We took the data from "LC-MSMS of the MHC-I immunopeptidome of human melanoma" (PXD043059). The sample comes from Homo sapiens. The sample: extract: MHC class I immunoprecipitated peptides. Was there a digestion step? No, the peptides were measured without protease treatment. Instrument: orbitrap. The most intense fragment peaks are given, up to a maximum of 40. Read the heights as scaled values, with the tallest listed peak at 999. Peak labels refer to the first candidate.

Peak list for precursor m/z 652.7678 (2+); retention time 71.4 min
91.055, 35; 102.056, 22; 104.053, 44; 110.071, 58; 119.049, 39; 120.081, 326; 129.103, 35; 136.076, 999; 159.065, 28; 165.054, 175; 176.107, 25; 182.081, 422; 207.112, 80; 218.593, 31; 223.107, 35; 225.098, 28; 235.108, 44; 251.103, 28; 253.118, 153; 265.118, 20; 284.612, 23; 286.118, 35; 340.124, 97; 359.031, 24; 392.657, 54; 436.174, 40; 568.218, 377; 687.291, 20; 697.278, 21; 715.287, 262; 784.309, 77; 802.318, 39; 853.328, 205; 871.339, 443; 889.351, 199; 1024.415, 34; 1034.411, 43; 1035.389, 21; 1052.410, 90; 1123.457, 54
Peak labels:
* 104.053 = M immonium
* 110.071 = H immonium
* 120.081 = F immonium
* 136.076 = Y immonium
* 182.081 = y1
* 223.107 = internal-SY-CO
* 225.098 = b2
* 235.108 = y2-H2O
* 251.103 = internal-SY
* 253.118 = y2
* 284.612 = b5 2+
* 340.124 = b3
* 392.657 = b7-H2O 2+
* 436.174 = b8-H2O 2+
* 568.218 = b5
* 687.291 = a6
* 697.278 = b6-H2O
* 715.287 = b6
* 784.309 = b7-H2O
* 802.318 = b7
* 871.339 = b8-H2O
* 889.351 = b8
* 1024.415 = a9
* 1034.411 = b9-H2O
* 1052.410 = b9
* 1123.457 = b10
Top hit: HSDPMFSSYAY
Match probability: 0.99
Mods: none | Formula: C59H77N13O19S | Theoretical neutral mass: 1303.5179 Da | Precursor mass error: +2.4 ppm | Bond coverage: 8 of 10 | From protein: Histone-lysine N-methyltransferase NSD3 (NSD3, Q9BZ95) | Order not fixed by the main ion series: H1-S2, P4-M5